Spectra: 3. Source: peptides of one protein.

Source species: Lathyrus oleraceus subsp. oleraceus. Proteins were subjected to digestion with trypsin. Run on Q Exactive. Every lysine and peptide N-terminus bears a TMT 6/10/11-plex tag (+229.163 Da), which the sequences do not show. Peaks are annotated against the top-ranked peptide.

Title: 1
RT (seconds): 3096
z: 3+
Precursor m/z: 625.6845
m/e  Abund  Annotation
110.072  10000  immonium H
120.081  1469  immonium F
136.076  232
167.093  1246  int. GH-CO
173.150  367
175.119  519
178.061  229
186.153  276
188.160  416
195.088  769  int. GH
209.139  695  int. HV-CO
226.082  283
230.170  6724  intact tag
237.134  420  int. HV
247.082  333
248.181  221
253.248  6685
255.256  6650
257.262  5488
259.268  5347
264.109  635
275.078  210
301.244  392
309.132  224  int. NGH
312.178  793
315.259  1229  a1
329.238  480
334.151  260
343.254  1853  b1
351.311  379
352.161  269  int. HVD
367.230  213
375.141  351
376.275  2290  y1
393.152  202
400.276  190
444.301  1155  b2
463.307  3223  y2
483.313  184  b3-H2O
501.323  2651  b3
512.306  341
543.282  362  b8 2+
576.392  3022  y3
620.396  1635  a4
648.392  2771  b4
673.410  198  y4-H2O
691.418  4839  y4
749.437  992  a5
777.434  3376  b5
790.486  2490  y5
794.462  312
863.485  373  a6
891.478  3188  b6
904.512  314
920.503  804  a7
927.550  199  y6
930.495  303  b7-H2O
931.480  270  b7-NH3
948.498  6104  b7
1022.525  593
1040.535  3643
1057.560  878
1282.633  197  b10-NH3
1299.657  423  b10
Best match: ITGFENGHVDLSK [99%]

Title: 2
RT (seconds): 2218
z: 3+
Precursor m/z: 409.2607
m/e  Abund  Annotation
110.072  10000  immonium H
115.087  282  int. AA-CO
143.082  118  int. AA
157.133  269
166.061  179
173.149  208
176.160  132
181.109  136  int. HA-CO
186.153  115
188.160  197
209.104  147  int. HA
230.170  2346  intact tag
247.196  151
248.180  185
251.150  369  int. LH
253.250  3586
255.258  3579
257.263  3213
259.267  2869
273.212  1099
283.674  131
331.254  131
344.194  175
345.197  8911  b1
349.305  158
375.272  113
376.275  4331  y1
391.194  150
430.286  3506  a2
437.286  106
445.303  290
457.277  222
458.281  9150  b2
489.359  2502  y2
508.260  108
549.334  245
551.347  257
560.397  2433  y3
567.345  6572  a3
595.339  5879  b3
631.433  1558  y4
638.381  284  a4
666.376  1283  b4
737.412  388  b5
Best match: DLHAALK [99%]

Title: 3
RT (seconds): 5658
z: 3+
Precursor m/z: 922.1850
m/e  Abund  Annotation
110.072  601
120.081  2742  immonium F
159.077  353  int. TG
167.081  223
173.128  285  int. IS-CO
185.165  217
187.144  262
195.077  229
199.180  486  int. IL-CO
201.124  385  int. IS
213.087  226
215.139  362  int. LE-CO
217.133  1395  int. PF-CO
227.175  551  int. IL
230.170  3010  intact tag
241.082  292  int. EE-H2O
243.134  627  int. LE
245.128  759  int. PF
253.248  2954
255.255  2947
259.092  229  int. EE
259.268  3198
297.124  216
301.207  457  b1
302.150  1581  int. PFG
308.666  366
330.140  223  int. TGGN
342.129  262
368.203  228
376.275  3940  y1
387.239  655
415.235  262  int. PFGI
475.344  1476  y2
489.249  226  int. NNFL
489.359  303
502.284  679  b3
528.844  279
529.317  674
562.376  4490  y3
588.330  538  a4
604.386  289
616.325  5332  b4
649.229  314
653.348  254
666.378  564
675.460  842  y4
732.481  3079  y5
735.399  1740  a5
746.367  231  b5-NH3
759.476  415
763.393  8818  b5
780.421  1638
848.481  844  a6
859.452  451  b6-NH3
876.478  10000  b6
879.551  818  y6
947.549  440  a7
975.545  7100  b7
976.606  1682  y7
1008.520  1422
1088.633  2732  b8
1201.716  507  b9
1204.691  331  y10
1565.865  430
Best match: ASNNFLVILEETGGNPFGISVK [99%]

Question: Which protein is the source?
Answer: Beta-galactosidase (KIW84_071897, A0A9D4VLY0, Pisum sativum).

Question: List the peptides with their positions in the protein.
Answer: DLHAALK (342-348), ITGFENGHVDLSK (607-619), ASNNFLVILEETGGNPFGISVK (741-762).

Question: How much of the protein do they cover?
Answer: Of 893 residues, they cover 42 (5%).